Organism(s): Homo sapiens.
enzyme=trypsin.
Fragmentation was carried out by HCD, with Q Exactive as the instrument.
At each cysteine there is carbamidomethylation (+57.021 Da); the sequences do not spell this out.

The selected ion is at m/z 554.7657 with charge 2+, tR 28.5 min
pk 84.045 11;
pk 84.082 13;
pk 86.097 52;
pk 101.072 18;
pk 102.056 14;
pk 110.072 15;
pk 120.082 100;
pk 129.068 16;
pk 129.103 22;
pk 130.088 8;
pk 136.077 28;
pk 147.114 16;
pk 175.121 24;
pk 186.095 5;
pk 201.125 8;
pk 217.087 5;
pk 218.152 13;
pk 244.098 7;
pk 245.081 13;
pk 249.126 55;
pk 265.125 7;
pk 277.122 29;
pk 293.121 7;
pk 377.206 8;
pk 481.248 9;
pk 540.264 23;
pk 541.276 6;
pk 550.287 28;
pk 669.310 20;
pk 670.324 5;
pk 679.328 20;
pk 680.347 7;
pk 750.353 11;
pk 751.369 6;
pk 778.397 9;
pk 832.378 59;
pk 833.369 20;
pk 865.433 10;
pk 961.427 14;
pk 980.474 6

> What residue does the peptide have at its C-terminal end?
R, that is, arginine.

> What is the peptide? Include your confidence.
1. GADSVEPMFR [99%]

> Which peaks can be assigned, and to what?
E-H2O immonium at 84.05, a2 at 101.07, E immonium at 102.06, F immonium at 120.08, b2 at 129.07, y1 at 175.12, b3 at 244.10, y4 at 550.29, y5 at 679.33, y6 at 778.40, y7 at 865.43, y8 at 980.47

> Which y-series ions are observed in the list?
y1, y4, y5, y6, y7 and y8.